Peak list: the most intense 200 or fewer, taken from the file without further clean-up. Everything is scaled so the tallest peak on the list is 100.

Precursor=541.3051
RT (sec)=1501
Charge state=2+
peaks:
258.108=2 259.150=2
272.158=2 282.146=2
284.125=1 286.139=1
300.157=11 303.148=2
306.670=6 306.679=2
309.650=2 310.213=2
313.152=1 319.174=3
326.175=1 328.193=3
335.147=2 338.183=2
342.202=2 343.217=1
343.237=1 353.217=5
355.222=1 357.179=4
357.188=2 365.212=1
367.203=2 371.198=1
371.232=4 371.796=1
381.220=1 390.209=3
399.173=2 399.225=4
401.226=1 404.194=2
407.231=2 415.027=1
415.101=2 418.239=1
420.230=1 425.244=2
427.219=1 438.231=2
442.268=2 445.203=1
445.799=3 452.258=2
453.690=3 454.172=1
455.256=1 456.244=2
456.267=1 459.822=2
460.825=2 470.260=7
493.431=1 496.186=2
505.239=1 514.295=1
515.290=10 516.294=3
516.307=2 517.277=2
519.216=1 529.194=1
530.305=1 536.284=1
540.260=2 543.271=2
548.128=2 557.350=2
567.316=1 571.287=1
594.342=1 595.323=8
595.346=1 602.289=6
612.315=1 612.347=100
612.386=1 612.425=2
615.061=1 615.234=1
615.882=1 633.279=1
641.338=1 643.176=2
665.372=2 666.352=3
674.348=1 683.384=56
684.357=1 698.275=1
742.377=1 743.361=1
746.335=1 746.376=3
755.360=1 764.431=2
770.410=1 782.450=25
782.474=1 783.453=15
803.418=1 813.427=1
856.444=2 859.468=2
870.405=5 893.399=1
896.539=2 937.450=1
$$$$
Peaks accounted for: nothing assigned
Suggested sequence: no reliable match
Observed mass: 1080.596 Da

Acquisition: The origin of the sample is Brucella abortus. The sample: material: cell lysate; extract: Strep-tag affinity pull-down of MpcA (MagStrep XT beads). Peptides were generated by digestion with trypsin. Run on timsTOF Pro.